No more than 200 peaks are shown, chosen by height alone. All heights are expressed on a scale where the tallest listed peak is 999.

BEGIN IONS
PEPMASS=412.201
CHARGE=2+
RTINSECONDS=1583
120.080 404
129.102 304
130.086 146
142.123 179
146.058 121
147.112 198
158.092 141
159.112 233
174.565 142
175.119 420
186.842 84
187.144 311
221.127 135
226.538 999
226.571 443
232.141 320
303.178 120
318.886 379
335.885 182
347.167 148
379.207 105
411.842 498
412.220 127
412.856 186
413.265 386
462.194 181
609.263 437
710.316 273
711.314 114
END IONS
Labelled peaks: y1 at 175.119; y2 at 232.141; y3 at 347.167; y4 at 462.194; y5 at 609.263; y6 at 710.316; y1-NH3 at 158.092; a2 at 187.144; F immonium at 120.080; y6 isotope at 711.314
Possible identities:
1. ITFDDGR, 0.99
Backbone bonds with an ion: 6 of 6
Measured neutral mass: 822.387 Da

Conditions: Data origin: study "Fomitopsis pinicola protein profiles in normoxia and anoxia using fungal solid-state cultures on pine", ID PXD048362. Organism of origin: Fomitopsis pinicola. The peptides result from digestion with trypsin. Instrument of acquisition: Orbitrap Exploris 480.